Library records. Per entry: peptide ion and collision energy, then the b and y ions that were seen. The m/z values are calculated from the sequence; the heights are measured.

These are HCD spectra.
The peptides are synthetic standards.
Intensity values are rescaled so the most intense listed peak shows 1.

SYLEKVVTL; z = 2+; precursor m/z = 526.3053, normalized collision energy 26
801.508 1.00 = y(7)
251.103 0.95 = b(2)
233.150 0.75 = y(2)
688.424 0.50 = y(6)
819.461 0.42 = b(7)
132.102 0.34 = y(1)
720.393 0.23 = b(6)
559.381 0.19 = y(5)
401.258 0.18 = y(7)^2+
920.509 0.18 = b(8)
364.187 0.16 = b(3)
493.229 0.09 = b(4)
460.758 0.05 = b(8)^2+
482.789 0.05 = y(8)^2+
621.324 0.05 = b(5)
332.218 0.03 = y(3)
431.286 0.02 = y(4)

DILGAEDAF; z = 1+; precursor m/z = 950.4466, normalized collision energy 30
229.118 1.00 = b(2)
470.261 0.97 = b(5)
714.330 0.70 = b(7)
599.304 0.68 = b(6)
399.224 0.51 = b(4)
166.086 0.49 = y(1)
237.123 0.49 = y(2)
342.202 0.35 = b(3)
785.368 0.32 = b(8)
722.336 0.27 = y(7)
352.150 0.22 = y(3)
481.193 0.19 = y(4)
552.230 0.11 = y(5)
609.251 0.11 = y(6)

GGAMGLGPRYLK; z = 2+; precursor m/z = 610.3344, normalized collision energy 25
733.436 1.00 = y(6)
903.541 0.78 = y(8)
1073.556 0.49 = b(11)
517.794 0.48 = y(9)^2+
147.113 0.39 = y(1)
676.414 0.34 = y(5)
186.087 0.30 = b(3)
846.520 0.23 = y(7)
452.274 0.22 = y(8)^2+
553.313 0.22 = y(10)^2+
487.233 0.19 = b(6)
374.149 0.15 = b(5)
960.472 0.15 = b(10)
1034.582 0.11 = y(9)
260.197 0.10 = y(2)
581.824 0.10 = y(11)^2+
317.128 0.08 = b(4)
480.740 0.08 = b(10)^2+
537.282 0.06 = b(11)^2+
544.255 0.06 = b(7)
797.409 0.06 = b(9)
423.260 0.05 = y(3)
423.763 0.03 = y(7)^2+
367.221 0.02 = y(6)^2+
399.208 0.02 = b(9)^2+

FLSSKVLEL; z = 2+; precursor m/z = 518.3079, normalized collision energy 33
775.471 1.00 = b(7)
261.160 0.76 = b(2)
132.102 0.57 = y(1)
662.387 0.17 = b(6)
601.392 0.14 = y(5)
688.424 0.14 = y(6)
888.540 0.11 = y(8)
348.192 0.10 = b(3)
563.319 0.07 = b(5)
904.514 0.07 = b(8)
473.297 0.04 = y(4)
435.224 0.03 = b(4)

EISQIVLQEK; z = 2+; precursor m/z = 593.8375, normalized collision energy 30
944.541 1.00 = y(8)
616.366 0.95 = y(5)
729.451 0.71 = y(6)
517.298 0.60 = y(4)
243.134 0.28 = b(2)
404.214 0.24 = y(3)
276.155 0.15 = y(2)
857.509 0.13 = y(7)
458.225 0.09 = b(4)
571.309 0.07 = b(5)
147.113 0.06 = y(1)
429.258 0.03 = y(7)^2+
472.774 0.03 = y(8)^2+
670.377 0.03 = b(6)
330.166 0.02 = b(3)
1057.625 0.02 = y(9)

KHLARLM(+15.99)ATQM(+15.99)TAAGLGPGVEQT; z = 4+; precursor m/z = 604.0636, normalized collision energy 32
583.827 1.00 = b(10)^2+
807.416 0.98 = b(15)^2+
120.066 0.80 = y(1)
743.387 0.57 = b(13)^2+
630.309 0.50 = y(6)
657.344 0.46 = b(11)^2+
687.331 0.46 = y(7)
707.868 0.39 = b(12)^2+
892.469 0.39 = b(17)^2+
778.905 0.35 = b(14)^2+
438.565 0.33 = b(11)^3+
863.958 0.33 = b(16)^2+
248.124 0.28 = y(2)
472.248 0.28 = b(12)^3+
519.797 0.17 = b(9)^2+
969.506 0.17 = b(19)^2+
127.087 0.15 = b(3)^3+
377.167 0.15 = y(3)
857.436 0.13 = y(9)
495.927 0.11 = b(13)^3+
538.613 0.11 = b(15)^3+
389.554 0.09 = b(10)^3+
519.606 0.09 = b(14)^3+
533.257 0.09 = y(5)
266.161 0.07 = b(2)

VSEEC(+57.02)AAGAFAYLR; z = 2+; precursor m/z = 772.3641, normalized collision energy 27
797.430 1.00 = y(7)
868.468 0.80 = y(8)
939.505 0.54 = y(9)
1099.535 0.47 = y(10)
669.372 0.35 = y(5)
522.303 0.20 = y(4)
740.409 0.19 = y(6)
1228.578 0.19 = y(11)
451.266 0.17 = y(3)
445.193 0.15 = b(4)
288.203 0.12 = y(2)
175.119 0.10 = y(1)
187.108 0.10 = b(2)
676.261 0.09 = b(6)
747.298 0.09 = b(7)
316.150 0.07 = b(3)
550.271 0.06 = y(10)^2+
605.224 0.06 = b(5)
1357.620 0.06 = y(12)
614.793 0.05 = y(11)^2+
722.830 0.04 = y(13)^2+
875.356 0.04 = b(9)
1444.653 0.04 = y(13)
679.314 0.03 = y(12)^2+
804.319 0.03 = b(8)
1022.425 0.02 = b(10)
1093.462 0.02 = b(11)

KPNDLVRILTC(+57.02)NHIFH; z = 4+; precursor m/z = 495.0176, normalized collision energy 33
156.077 1.00 = y(1)
616.989 0.33 = y(15)^3+
303.145 0.32 = y(2)
876.454 0.12 = y(14)^2+
277.148 0.10 = y(4)^2+
416.229 0.09 = y(3)
508.282 0.07 = y(12)^3+
819.433 0.06 = y(13)^2+
655.866 0.05 = b(11)^2+
712.888 0.05 = b(12)^2+
455.225 0.04 = b(4)
521.280 0.04 = b(13)^3+
553.288 0.04 = y(4)
705.377 0.04 = y(11)^2+
464.708 0.03 = y(7)^2+
525.327 0.03 = b(9)^2+
575.851 0.03 = b(10)^2+
584.638 0.03 = y(14)^3+
761.919 0.03 = y(12)^2+
226.155 0.02 = b(2)
334.169 0.02 = y(5)^2+
412.243 0.02 = b(7)^2+
414.185 0.02 = y(6)^2+
468.785 0.02 = b(8)^2+
546.624 0.02 = y(13)^3+
568.309 0.02 = b(5)
667.331 0.02 = y(5)
781.417 0.02 = b(13)^2+
928.409 0.02 = y(7)
827.362 0.01 = y(6)

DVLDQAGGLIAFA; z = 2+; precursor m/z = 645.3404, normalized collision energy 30
237.123 1.00 = y(2)
869.436 0.53 = b(9)
215.103 0.44 = b(2)
756.352 0.24 = b(8)
328.187 0.16 = b(3)
982.520 0.16 = b(10)
308.160 0.12 = y(3)
1053.557 0.11 = b(11)
642.309 0.09 = b(6)
443.214 0.06 = b(4)
571.272 0.05 = b(5)

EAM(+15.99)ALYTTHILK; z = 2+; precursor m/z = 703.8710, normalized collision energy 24
875.499 1.00 = y(7)
603.831 0.45 = y(10)^2+
712.435 0.41 = y(6)
1059.620 0.40 = y(9)
988.583 0.37 = y(8)
348.122 0.23 = b(3)
532.244 0.23 = b(5)
419.159 0.21 = b(4)
147.113 0.14 = y(1)
260.197 0.13 = y(2)
639.350 0.13 = y(11)^2+
611.388 0.11 = y(5)
510.340 0.09 = y(4)
1260.629 0.09 = b(11)
695.307 0.08 = b(6)
373.281 0.07 = y(3)
1147.545 0.07 = b(10)
1206.655 0.05 = y(10)
201.087 0.03 = b(2)
1034.461 0.03 = b(9)
530.313 0.02 = y(9)^2+
574.276 0.02 = b(10)^2+
796.355 0.02 = b(7)
494.795 0.01 = y(8)^2+

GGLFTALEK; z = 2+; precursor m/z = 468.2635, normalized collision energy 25
708.393 1.00 = y(6)
561.324 0.58 = y(5)
228.134 0.32 = b(3)
411.242 0.17 = y(7)^2+
460.277 0.13 = y(4)
354.700 0.07 = y(6)^2+
276.155 0.06 = y(2)
147.113 0.05 = y(1)
389.239 0.05 = y(3)
821.477 0.05 = y(7)
375.203 0.04 = b(4)
115.050 0.03 = b(2)
476.250 0.02 = b(5)

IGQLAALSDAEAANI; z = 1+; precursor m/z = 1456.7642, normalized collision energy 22
1211.627 1.00 = b(13)
1140.589 0.87 = b(12)
1069.552 0.71 = b(11)
1325.670 0.44 = b(14)
940.510 0.31 = b(10)
667.414 0.29 = b(7)
869.473 0.26 = b(9)
554.330 0.20 = b(6)
903.442 0.18 = y(9)
974.479 0.15 = y(10)
790.358 0.13 = y(8)
754.446 0.11 = b(8)
1045.516 0.08 = y(11)

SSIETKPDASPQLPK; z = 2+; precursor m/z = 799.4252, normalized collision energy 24
952.510 1.00 = y(9)
244.166 0.41 = y(2)
1354.685 0.31 = b(13)
518.246 0.18 = b(5)
417.198 0.12 = b(4)
646.341 0.12 = b(6)
591.330 0.11 = y(11)^2+
740.430 0.09 = y(7)
1080.605 0.09 = y(10)
582.361 0.08 = y(5)
655.851 0.08 = y(12)^2+
712.393 0.08 = y(13)^2+
1181.652 0.08 = y(11)
858.420 0.06 = b(8)
1016.490 0.06 = b(10)
1241.601 0.05 = b(12)
357.250 0.04 = y(3)
621.304 0.04 = b(12)^2+
288.155 0.03 = b(3)
540.806 0.03 = y(10)^2+
669.393 0.03 = y(6)
677.846 0.03 = b(13)^2+
1310.695 0.03 = y(12)